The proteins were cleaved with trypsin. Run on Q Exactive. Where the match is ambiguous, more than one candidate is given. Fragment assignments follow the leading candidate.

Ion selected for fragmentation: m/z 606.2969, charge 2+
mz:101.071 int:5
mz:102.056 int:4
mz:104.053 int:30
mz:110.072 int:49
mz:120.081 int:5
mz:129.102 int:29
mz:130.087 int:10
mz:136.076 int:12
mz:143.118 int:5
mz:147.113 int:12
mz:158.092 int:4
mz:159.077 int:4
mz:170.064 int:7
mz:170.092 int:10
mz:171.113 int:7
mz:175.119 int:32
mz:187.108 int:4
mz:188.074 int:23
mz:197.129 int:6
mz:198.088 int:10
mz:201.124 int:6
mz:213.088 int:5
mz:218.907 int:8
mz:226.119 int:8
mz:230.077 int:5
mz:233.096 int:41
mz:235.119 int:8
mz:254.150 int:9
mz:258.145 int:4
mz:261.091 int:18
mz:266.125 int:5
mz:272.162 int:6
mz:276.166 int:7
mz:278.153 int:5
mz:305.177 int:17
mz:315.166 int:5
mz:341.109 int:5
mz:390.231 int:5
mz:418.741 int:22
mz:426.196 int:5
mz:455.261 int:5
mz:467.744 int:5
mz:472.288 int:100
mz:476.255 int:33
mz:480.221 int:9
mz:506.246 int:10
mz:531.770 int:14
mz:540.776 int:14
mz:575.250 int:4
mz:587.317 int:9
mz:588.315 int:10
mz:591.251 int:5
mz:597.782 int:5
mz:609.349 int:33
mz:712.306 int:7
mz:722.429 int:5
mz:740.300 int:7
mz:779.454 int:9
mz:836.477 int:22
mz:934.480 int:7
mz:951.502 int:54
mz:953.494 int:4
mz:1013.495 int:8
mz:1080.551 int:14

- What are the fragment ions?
  175.119 y(1) +R; 276.166 y(2) +T; 472.288 y(4) +PV; 609.349 y(5) +H; 305.177 y(5)^2+; 722.429 y(6) +L; 779.454 y(7) +G; 390.231 y(7)^2+; 836.477 y(8) +G; 418.741 y(8)^2+; 951.502 y(9) +N[Deamidated]; 476.255 y(9)^2+; 1080.551 y(10) +E; 540.776 y(10)^2+; 261.091 b(2) +ME; 740.300 b(7); 158.092 y(1)-NH3; 455.261 y(4)-NH3; 934.480 y(9)-NH3; 467.744 y(9)-NH3^2+; 531.770 y(10)-H2O^2+; 233.096 a(2); 712.306 a(7); 597.782 p-NH3^2+; 143.118 int GL-CO; 171.113 int GL; 197.129 int PV; 201.124 int VT; 230.077 int N[Deamidated]GG; 235.119 int HP; 102.056 Imm-E; 104.053 Imm-M; 110.072 Imm-H

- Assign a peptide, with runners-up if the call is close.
  MEN[Deamidated]GGLHPVTR, firm, 99%

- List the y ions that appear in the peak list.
  y1, y2, y4, y5, y6, y7, y8, y9 and y10.

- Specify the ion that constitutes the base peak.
  At m/z 472.288 the ion is y(4), which denotes the last 4 residues (PVTR), charge 1+.